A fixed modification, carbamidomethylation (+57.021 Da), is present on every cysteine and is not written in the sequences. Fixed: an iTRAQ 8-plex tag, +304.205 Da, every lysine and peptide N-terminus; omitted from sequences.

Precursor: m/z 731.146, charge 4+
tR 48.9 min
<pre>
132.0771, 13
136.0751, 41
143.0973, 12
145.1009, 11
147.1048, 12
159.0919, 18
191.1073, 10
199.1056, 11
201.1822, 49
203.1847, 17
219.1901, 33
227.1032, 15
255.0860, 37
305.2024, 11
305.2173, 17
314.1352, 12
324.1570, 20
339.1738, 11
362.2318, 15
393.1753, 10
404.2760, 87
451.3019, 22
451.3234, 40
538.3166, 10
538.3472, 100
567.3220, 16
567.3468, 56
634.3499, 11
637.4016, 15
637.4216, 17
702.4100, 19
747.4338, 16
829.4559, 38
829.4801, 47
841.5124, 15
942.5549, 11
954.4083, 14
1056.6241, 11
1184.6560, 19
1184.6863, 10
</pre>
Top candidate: VYYVLNQPPESWSGGVGFVSK (prob. 0.99)
Mods: only the fixed ones; Molecular formula: C123[13C]14H205N31[15N]2O37; Calculated mass: 2920.5585 Da; Share of listed intensity explained: 56%; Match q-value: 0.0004; From protein: NADH-cytochrome b5 reductase (Ahy_A06g028971, A0A445CS99); Location: 211-231; Observed mass: 2920.555 Da; Residues the ladder does not order: Y3-V4, P8-V16, G17-F18
Matched peaks: 136.0751 (immonium Y) | 159.0919 (immonium W) | 227.1032 (internal PE) | 314.1352 (internal PES) | 324.1570 (internal PPE) | 404.2760 (b1) | 451.3234 (y1) | 538.3472 (y2) | 567.3468 (b2) | 637.4216 (y3) | 702.4100 (a3) | 829.4801 (b4) | 841.5124 (y5) | 942.5549 (b5) | 1056.6241 (b6) | 1184.6560 (b7)

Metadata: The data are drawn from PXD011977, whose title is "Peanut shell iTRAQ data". The sample derives from Arachis hypogaea. Conditions of this sample: run type: fraction series; material: shell; extract: high-pH reversed-phase peptide fraction; itraq channels: mixed treatment conditions. Proteolysis was carried out with trypsin. Run on TripleTOF 5600.